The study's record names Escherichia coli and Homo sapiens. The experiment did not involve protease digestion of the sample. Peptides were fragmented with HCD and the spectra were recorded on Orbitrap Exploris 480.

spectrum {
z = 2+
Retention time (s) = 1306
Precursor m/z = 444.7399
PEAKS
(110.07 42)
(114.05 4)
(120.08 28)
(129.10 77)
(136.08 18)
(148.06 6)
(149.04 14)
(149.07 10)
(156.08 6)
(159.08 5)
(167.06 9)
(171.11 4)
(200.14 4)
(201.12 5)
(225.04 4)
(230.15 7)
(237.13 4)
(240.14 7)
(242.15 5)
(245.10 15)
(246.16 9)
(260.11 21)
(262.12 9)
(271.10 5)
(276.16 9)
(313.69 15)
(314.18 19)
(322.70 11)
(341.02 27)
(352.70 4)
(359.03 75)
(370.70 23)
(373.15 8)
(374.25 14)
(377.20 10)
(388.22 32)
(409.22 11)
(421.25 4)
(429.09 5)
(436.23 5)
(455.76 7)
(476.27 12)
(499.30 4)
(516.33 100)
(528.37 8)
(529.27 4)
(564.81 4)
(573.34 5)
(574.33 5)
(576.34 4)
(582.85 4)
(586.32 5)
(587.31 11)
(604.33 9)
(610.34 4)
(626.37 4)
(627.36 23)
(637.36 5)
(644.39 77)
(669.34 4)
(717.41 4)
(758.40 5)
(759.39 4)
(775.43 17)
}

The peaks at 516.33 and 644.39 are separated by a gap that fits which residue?
A difference of 128.06 is observed; it matches glutamine (Q), residue mass 128.06.

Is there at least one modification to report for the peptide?
Yes, it is modified: acetylation on the N-terminus.

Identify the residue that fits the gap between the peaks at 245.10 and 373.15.
Peak-to-peak difference 128.05; matches glutamine (Q), residue mass 128.06.

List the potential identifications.
#1 [Acetyl]-AMQAAKRA, probability 0.99

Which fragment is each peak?
y5 516.33
y6 644.39
y7++ 388.22
y6-NH3 627.36
y6-NH3++ 314.18
y7 775.43
b2 245.10
y3 374.25
y6++ 322.70
y2 246.16
b3 373.15
y7-NH3 758.40
parent-NH3++ 436.23
b1 114.05
y5-NH3 499.30

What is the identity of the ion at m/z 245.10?
Identity of m/z 245.10: b2 - the first 2 residues (AM), charge 1+.